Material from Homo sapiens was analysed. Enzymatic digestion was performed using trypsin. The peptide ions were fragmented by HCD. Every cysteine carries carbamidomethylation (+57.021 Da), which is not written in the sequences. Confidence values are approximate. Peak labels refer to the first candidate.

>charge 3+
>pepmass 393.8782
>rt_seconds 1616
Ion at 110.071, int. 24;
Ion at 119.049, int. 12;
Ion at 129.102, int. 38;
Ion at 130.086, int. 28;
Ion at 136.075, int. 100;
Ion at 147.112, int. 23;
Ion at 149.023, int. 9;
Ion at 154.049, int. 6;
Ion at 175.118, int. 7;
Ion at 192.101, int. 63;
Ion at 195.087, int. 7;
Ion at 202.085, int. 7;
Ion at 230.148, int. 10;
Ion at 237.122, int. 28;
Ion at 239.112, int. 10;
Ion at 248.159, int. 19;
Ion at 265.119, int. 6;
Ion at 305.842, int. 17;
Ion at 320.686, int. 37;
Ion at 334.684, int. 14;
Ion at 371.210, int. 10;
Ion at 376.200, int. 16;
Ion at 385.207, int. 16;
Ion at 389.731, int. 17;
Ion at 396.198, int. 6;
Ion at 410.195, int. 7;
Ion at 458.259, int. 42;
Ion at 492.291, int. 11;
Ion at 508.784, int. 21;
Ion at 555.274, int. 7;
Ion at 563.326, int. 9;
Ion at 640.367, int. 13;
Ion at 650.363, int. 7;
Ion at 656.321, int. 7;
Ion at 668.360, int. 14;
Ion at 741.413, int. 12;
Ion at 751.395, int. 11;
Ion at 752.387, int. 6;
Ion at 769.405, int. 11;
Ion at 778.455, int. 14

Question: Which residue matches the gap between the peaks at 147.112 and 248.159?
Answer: The gap amounts to 101.047; the matching residue is threonine (T) at residue mass 101.048.

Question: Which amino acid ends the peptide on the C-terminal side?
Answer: That is lysine (K).

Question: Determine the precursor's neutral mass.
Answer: Take the m/z, subtract 1.00728, multiply what remains by 3, and you get 1178.613 Da.

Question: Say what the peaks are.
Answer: 147.112 = y1, 248.159 = y2, 778.455 = y7, 389.731 = y7^2+, 458.259 = y8^2+, 305.842 = y8^3+, 508.784 = y9^2+, 265.119 = b2, 410.195 = b7^2+, 129.102 = y1-18, 130.086 = y1-17, 230.148 = y2-18, 237.122 = a2, 195.087 = internal HG, 239.112 = internal TH, 110.071 = immonium H, 136.075 = immonium Y

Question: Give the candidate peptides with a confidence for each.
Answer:
  YTHGRGFITK - 99%